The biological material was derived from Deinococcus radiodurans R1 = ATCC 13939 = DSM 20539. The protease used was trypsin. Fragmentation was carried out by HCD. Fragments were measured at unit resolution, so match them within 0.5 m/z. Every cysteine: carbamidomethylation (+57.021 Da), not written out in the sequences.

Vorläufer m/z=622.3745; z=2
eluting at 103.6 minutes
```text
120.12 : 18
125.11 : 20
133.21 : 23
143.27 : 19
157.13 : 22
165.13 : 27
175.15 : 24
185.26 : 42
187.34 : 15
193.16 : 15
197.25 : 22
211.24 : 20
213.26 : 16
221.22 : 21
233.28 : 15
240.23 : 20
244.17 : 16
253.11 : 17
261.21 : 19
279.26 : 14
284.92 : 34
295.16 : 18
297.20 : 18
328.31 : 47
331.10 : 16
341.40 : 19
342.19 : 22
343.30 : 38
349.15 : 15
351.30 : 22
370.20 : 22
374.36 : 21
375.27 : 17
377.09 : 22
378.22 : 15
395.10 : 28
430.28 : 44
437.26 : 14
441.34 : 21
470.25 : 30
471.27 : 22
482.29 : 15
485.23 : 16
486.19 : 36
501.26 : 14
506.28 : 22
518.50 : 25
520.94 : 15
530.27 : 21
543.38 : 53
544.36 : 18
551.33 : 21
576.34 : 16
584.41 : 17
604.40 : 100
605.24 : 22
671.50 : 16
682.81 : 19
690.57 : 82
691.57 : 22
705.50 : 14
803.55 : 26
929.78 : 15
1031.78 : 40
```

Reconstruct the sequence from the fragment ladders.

For precursor m/z 622.3745 and charge 2+: neutral mass 1242.734 Da.

y ions in order from the C-terminus, measured from water plus a proton (19.018):
y1 175.15: +156.13 = R
y3 343.30: +168.15 = possibly A + P (order not shown)
y4 430.28: +86.98 = S
y5 543.38: +113.10 = L/I
y6 690.57: +147.19 = F
y7 803.55: +112.98 = L/I
y9 1031.78: +228.23 = possibly D + L/I, or E + V, or M + P, or N + N (order not shown)
Difference between MH+ and the last y ion: 211.96 = possibly D + P, or L/I + V (order not shown)

b ions: N-terminus first, starting mass one proton (1.007):
b2 213.26: +212.25 = possibly D + P, or L/I + V (order not shown)
b3 328.31: +115.05 = D
b4 441.34: +113.03 = L/I

Result: [212.25 Da]DLLFLS[168.15 Da]R, incomplete where a mass is shown. Read L as L or I.

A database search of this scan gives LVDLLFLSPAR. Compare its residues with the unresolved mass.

LV accounts for the 212.25 gap (calc. 212.152).
PA accounts for the 168.15 gap (calc. 168.090).
Total: 1242.734 Da calculated, 1242.734 Da from the precursor.

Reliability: confident, 99%
Labelled peaks: 175.15 [y1 +R]; 343.30 [y3 +PA]; 430.28 [y4 +S]; 543.38 [y5 +L]; 690.57 [y6 +F]; 803.55 [y7 +L]; 1031.78 [y9 +DL]; 213.26 [b2 +LV]; 328.31 [b3 +D]; 441.34 [b4 +L]; 185.26 [a2]; 120.12 [F immonium]; 544.36 [y5 iso1]; 691.57 [y6 iso1]